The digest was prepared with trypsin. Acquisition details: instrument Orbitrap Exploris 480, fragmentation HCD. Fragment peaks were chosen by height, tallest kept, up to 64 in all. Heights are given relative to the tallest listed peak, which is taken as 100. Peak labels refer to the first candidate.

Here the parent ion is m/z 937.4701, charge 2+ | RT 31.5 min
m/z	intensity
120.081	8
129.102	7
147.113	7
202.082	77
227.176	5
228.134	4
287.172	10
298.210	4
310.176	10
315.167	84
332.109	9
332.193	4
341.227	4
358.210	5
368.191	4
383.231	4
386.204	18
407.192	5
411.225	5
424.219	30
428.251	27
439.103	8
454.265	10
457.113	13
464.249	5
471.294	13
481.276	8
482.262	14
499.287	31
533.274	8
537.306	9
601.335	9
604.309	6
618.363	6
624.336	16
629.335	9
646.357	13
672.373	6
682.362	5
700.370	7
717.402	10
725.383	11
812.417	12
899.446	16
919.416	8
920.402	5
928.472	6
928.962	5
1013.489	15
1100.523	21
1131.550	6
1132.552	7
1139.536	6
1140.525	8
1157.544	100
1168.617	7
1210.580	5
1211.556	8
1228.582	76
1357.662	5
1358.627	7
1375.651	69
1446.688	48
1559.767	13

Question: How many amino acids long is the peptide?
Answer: Length: 18 residues.

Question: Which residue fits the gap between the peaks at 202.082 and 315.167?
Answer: Gap of 113.085 observed, consistent with residue mass 113.084 for leucine or isoleucine (L/I).

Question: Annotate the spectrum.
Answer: y1 +K 147.113, y2 +Y 310.176, y3 +N 424.219, y4 +I 537.306, y5 +S 624.336, y6 +T 725.383, y7 +S 812.417, y8 +S 899.446, y9 +N 1013.489, y10 +S 1100.523, y11 +G 1157.544, y12 +A 1228.582, y13 +F 1375.651, y14 +A 1446.688, y15 +L 1559.767, b2 +SN 202.082, b3 +I 315.167, b4 +L 428.251, b5 +A 499.287, b6 +F 646.357, y1-H2O 129.102, y3-NH3 407.192, y11-H2O 1139.536, y11-NH3 1140.525, y12-H2O 1210.580, y12-NH3 1211.556, y13-NH3 1358.627, b4-NH3 411.225, b5-H2O 481.276, b5-NH3 482.262, b6-NH3 629.335, b7-NH3 700.370, b12-H2O 1131.550, a3 287.172, a5 471.294, a6 618.363, prec-H2O^2 928.472, prec-NH3^2 928.962, internal IL 227.176, internal NI 228.134, internal ILA 298.210, imm. F 120.081, b12-H2O isotope 1132.552

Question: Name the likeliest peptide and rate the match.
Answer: SNILAFAGSNSSTSINYK [0.99]

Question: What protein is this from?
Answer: NADPH-dependent FMN reductase (Celly_3019, F0RCV4, Cellulophaga lytica), residues 2 to 19.

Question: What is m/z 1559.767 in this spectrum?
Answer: m/z 1559.767 is due to y15, that is, the last 15 residues (LAFAGSNSSTSINYK), charge 1+.